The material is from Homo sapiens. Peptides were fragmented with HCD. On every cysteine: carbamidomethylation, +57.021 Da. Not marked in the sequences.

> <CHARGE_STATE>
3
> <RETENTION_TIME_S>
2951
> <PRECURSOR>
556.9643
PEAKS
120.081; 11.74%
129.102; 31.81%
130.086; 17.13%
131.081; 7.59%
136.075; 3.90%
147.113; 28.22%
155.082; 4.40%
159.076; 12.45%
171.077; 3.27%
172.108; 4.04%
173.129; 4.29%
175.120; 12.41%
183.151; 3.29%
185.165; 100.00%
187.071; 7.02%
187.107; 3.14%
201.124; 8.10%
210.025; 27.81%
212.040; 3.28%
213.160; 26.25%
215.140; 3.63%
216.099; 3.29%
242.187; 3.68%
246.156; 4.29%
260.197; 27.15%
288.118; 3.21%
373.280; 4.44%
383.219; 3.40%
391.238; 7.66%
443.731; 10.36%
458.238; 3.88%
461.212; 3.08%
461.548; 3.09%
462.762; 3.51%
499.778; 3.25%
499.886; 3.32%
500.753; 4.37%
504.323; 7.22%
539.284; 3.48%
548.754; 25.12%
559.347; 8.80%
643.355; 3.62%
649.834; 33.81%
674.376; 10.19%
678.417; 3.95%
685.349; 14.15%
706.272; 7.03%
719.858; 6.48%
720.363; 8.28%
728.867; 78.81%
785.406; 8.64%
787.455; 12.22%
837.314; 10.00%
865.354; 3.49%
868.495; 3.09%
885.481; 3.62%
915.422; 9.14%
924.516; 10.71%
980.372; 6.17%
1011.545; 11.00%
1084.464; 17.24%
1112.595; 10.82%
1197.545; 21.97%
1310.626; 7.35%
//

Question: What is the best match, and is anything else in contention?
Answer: VISAGETSHLDGEILK 0.99

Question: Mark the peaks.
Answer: y1 at 147.11, y2 at 260.20, y3 at 373.28, y5 at 559.35, y6 at 674.38, y7 at 787.46, y8 at 924.52, y8 2+ at 462.76, y9 at 1011.55, y10 at 1112.60, y12 2+ at 649.83, y13 2+ at 685.35, y14 2+ at 728.87, y15 2+ at 785.41, b2 at 213.16, y1-H2O at 129.10, y1-NH3 at 130.09, y2-H2O at 242.19, y14-H2O 2+ at 719.86, b6-H2O at 539.28, a2 at 185.17, SA-CO internal at 131.08, SA internal at 159.08, IS-CO internal at 173.13, GE internal at 187.07, IS internal at 201.12, SAG internal at 216.10, GET internal at 288.12, y14-H2O 2+ iso1 at 720.36

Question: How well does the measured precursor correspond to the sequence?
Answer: Expected m/z 556.9649; deviation -1.2 ppm.

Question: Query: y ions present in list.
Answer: y1, y2, y3, y5, y6, y7, y8, y9, y10, y12, y13, y14 and y15.